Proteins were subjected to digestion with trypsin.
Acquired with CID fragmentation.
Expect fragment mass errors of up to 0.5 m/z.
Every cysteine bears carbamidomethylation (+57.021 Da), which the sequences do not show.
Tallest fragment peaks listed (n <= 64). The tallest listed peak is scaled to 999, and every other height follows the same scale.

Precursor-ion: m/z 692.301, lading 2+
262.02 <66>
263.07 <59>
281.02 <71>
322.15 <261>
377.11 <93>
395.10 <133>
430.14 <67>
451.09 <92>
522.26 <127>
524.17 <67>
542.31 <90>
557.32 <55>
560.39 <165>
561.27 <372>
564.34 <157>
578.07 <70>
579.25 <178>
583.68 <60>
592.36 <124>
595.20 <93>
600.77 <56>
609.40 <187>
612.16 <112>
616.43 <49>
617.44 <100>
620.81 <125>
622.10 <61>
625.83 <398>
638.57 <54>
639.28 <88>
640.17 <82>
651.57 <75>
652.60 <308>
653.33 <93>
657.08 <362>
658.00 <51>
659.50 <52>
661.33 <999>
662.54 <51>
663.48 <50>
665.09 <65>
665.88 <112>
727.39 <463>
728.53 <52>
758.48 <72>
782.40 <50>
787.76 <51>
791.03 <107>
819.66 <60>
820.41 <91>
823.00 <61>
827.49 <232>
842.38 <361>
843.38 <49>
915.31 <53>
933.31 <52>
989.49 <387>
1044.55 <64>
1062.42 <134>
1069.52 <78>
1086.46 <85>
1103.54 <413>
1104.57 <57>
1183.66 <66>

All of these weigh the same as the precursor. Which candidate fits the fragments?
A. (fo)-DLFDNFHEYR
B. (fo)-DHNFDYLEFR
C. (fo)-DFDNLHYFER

(B)
b and y ions matched in the spectrum: 3 for A, 15 for B and 3 for C.

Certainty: 0.85
Peak identities: 281.02 b2, 322.15 y2, 377.11 b3-H2O, 395.10 b3, 451.09 y3, 524.17 b4-H2O, 542.31 b4, 564.34 y4, 620.81 y9++, 639.28 b5-H2O, 727.39 y5, 728.53 y5 13C, 820.41 b6, 842.38 y6, 843.38 y6 13C, 915.31 b7-H2O, 933.31 b7, 989.49 y7, 1044.55 b8-H2O, 1062.42 b8, 1086.46 y8-NH3, 1103.54 y8, 1104.57 y8 13C